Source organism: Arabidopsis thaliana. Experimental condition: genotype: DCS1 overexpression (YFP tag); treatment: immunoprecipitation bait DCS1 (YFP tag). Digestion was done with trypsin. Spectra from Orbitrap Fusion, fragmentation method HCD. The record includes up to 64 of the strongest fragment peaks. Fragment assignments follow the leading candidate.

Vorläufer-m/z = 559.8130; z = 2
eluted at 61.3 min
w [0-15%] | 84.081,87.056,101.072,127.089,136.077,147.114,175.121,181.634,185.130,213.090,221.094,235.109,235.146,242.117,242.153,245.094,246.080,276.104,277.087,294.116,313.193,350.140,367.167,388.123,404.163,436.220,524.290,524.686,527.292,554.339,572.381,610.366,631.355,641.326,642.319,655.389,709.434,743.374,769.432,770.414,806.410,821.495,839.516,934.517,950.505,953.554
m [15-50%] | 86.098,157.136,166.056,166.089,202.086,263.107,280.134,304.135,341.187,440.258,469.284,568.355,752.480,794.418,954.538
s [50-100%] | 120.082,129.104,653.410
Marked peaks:
166.089: y1 +F
280.134: y2 +N
367.167: y3 +S
806.410: y8
934.517: y9 +K
185.130: b2 +AL
554.339: b6
653.410: b7 +V
752.480: b8 +V
839.516: b9 +S
953.554: b10 +N
263.107: y2-NH3
350.140: y3-NH3
821.495: b9-H2O
157.136: a2
242.117: int. PSG
313.193: int. KPS
341.187: int. PSGV
440.258: int. PSGVV
527.292: int. PSGVVS
84.081: Imm-K-NH3
86.098: Imm-L/I
87.056: Imm-N
120.082: Imm-F
Sequences that fit:
1) ALKPSGVVSNF (confidence 0.99)
Mods: none | Calculated mass: 1117.6132 Da | Bond coverage: 7 of 10